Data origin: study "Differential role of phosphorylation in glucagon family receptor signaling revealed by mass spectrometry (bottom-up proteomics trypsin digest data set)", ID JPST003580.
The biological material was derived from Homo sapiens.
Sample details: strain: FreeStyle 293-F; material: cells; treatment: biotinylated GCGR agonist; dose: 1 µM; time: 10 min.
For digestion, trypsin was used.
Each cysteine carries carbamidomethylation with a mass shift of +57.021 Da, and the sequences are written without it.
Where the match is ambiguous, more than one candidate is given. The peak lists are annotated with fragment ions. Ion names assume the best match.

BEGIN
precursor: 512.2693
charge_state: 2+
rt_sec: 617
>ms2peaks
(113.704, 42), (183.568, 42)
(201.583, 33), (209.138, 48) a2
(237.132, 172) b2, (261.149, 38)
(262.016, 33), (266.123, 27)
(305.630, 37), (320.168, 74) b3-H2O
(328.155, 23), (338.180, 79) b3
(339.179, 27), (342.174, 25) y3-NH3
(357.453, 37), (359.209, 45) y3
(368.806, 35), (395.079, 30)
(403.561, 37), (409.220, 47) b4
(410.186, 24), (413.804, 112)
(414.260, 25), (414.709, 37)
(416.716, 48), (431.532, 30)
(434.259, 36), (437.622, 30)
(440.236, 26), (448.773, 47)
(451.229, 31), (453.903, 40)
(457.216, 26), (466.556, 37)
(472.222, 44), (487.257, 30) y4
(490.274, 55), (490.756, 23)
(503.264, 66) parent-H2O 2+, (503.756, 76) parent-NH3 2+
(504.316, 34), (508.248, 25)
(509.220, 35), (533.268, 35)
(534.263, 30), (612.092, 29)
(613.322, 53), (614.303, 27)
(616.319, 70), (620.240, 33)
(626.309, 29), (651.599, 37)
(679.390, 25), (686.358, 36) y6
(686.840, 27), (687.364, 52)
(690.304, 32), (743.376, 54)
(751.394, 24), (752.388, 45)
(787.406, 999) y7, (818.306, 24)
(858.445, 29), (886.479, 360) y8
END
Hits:
1. HVTAQQPSR	0.99
Mods: none
Formula: C42H70N16O14
Theoretical neutral mass: 1022.5257 Da
Explained intensity: 53%
Bond coverage: 6 of 8
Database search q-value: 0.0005
Protein match: Heterogeneous nuclear ribonucleoprotein D-like (HNRNPDL, O14979)
Location: 60-68
Protein's organism: Homo sapiens
Neutral mass: 1022.524 Da